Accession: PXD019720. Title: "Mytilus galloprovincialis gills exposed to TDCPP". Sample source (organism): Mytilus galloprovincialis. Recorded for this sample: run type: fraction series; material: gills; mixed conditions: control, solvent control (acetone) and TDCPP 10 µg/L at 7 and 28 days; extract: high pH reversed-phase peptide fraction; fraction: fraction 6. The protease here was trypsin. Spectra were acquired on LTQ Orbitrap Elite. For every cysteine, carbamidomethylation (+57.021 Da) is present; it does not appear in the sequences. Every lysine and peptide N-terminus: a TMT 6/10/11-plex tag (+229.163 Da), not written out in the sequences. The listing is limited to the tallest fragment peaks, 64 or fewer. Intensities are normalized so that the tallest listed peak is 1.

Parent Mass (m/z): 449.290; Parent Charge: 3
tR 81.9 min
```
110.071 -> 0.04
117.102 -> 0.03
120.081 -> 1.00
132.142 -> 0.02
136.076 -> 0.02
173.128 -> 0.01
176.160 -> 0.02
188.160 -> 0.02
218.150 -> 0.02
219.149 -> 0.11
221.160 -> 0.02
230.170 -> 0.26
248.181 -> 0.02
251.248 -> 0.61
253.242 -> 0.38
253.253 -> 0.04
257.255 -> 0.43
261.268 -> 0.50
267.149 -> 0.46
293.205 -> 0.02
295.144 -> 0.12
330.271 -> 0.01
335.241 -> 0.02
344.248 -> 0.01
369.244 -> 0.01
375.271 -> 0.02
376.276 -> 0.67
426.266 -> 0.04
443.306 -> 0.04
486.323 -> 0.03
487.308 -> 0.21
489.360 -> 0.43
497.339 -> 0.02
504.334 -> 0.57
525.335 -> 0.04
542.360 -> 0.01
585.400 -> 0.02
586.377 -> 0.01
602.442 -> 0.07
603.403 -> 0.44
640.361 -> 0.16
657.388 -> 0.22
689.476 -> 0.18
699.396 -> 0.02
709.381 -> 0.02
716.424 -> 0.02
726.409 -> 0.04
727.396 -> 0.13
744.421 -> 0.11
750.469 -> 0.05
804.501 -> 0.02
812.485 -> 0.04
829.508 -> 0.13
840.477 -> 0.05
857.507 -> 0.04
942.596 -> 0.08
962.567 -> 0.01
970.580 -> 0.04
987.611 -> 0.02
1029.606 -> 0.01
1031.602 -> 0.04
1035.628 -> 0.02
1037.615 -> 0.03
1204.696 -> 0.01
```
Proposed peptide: RGVDSILK - 0.99
Modifications: only the fixed ones
Molecular formula: C54[13C]8H110N14[15N]2O16
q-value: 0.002
Neutral mass: 1344.848 Da
Interpreted peaks: 230.170 = tag ion | 376.276 = y1 | 426.266 = b2-NH3 | 489.360 = y2 | 525.335 = b3-NH3 | 542.360 = b3 | 602.442 = y3 | 640.361 = b4-NH3 | 657.388 = b4 | 689.476 = y4 | 716.424 = a5 | 726.409 = b5-H2O | 727.396 = b5-NH3 | 744.421 = b5 | 804.501 = y5 | 829.508 = a6 | 840.477 = b6-NH3 | 857.507 = b6 | 942.596 = a7 | 970.580 = b7